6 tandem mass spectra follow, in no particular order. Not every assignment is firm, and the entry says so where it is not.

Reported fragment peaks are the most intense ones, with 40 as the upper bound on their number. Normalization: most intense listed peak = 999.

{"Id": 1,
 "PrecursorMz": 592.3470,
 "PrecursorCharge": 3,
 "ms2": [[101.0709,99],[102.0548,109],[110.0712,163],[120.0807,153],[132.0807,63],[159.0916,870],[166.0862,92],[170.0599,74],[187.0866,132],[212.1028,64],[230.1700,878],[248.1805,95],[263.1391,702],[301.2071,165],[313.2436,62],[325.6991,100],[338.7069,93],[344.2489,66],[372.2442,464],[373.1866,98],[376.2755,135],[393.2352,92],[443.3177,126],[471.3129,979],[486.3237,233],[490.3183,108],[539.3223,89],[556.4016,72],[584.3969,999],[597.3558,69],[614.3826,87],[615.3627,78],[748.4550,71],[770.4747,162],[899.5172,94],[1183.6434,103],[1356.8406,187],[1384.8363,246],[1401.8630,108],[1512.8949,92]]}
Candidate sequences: unknown

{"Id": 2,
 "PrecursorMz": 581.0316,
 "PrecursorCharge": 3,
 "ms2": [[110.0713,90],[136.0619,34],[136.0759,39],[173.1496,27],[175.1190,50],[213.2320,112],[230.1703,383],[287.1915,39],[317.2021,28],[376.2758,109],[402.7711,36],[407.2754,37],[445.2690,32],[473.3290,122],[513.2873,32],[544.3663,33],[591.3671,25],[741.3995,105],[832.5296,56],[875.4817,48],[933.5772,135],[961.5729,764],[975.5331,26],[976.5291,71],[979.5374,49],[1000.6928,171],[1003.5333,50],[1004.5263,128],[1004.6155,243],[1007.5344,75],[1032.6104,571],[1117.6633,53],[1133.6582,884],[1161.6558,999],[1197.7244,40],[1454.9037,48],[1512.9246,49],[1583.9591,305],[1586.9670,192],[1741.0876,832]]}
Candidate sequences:
1. (+229.16)-GPEIDVK(+229.16)APK(+229.16)	0.90
Modified residues: a TMT 6/10/11-plex tag on the N-terminus, a TMT 6/10/11-plex tag on K7 and a TMT 6/10/11-plex tag on K10
Share of listed intensity explained: 27%
Backbone bonds with an ion: 6 of 9
Species: Homo sapiens
Assignments:
1741.0876: precursor
230.1703: whole tag
1000.6928: y5
473.3290: y2
376.2758: y1
741.3995: b5
1454.9037: y9
1197.7244: b7
287.1915: b1
544.3663: y3
513.2873: b3

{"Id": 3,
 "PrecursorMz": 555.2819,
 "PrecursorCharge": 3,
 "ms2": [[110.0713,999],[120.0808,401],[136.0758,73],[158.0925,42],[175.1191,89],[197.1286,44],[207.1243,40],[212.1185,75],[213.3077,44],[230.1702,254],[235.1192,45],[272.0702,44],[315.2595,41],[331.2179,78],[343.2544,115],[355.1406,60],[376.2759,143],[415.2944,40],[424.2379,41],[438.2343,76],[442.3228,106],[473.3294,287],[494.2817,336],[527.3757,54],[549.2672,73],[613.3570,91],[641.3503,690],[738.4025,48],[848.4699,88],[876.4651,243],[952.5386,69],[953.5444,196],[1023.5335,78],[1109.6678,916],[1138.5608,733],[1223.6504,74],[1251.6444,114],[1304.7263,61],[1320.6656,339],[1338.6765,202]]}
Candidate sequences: no reliable match

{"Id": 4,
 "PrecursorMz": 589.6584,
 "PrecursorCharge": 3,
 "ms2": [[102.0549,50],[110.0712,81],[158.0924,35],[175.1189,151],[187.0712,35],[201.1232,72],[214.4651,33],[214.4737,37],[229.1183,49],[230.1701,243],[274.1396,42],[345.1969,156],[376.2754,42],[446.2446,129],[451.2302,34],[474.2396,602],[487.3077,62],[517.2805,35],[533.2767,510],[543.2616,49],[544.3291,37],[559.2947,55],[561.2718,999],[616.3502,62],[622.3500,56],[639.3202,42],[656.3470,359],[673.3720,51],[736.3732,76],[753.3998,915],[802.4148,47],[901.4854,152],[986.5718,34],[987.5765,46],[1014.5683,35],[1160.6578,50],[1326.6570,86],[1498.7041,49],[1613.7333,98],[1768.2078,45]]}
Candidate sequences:
1. (+229.16)-VEDLHVGATVAPSSR	0.45
Assignments:
753.3998: b13²⁺
175.1189: y1
446.2446: y4
110.0712: imm. H
616.3502: y6
102.0549: imm. E
517.2805: y5
158.0924: y1-NH3

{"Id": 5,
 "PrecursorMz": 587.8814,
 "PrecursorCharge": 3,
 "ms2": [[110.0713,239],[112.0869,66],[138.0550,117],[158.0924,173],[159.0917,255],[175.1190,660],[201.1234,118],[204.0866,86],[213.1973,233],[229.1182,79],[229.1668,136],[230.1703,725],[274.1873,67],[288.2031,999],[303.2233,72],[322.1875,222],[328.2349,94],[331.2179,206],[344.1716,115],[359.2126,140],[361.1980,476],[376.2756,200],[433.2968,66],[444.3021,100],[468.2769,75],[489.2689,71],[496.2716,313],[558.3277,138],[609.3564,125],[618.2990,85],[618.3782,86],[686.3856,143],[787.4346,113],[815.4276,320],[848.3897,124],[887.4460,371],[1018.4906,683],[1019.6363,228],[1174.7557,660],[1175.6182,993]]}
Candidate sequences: none found

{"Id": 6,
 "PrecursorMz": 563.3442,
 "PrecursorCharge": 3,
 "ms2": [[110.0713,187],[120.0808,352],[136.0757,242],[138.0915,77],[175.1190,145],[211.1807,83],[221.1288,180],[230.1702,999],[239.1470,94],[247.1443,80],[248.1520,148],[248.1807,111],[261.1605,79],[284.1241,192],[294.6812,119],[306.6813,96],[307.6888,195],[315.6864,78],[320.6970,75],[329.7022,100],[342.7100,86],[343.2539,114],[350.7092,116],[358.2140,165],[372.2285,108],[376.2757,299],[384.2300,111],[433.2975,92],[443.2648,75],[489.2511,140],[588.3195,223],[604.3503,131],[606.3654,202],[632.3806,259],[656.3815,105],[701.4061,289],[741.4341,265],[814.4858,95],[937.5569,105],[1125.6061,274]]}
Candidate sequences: unknown

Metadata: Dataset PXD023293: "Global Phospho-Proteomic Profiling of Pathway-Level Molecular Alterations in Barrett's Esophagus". The sample derives from Homo sapiens. Proteins were subjected to digestion with trypsin. MS/MS acquired on Q Exactive HF-X. Peaks come from MaxQuant's processed lists, in which most multiply charged fragments are given as 1+.